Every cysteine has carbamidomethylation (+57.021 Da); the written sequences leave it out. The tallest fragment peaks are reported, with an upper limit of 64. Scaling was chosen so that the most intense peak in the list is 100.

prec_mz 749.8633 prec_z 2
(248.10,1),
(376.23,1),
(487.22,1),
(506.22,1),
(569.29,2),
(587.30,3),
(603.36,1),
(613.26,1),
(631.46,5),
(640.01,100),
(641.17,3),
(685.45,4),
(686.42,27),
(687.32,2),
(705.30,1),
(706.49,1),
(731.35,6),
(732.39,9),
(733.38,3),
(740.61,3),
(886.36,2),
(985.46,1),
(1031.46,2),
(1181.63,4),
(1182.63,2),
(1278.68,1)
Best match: GYPPVVNHEEETK [99%]
Calculated mass: 1497.7100 Da
Precursor error: +1.4 ppm
Matched intensity: 59%
Bond coverage: 5 of 12
Measured neutral mass: 1497.712 Da
Residues the ladder does not order: G1-Y2, P4-V6, N7-E9, T12-K13
Labelled peaks: 248.10: y2 | 506.22: y4 | 613.26: b6 | 640.01: y11²⁺ | 886.36: y7 | 1181.63: y10 | 1182.63: y10 isotope

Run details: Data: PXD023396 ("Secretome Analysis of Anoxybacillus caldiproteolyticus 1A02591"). Sample species: Thermaerobacillus caldiproteolyticus. Secreted proteases of a thermophilic deep-sea hydrothermal vent bacterium were surveyed to understand its role in organic nitrogen degradation. The strain was grown in casein medium and the culture supernatant proteome was analysed in a single run. Sample details: strain: 1A02591; material: culture supernatant (secretome); medium: casein medium (0.3% casein, 0.2% yeast extract, artificial seawater, pH 7.5); time: 12 h growth at 55°C; extract: TCA/acetone precipitated proteins, trypsin digest; genome: JAEILW000000000. The enzyme used for digestion was trypsin. Fragmentation: CID; instrument: LTQ Orbitrap Elite. Fragment m/z values are accurate only to about 0.5.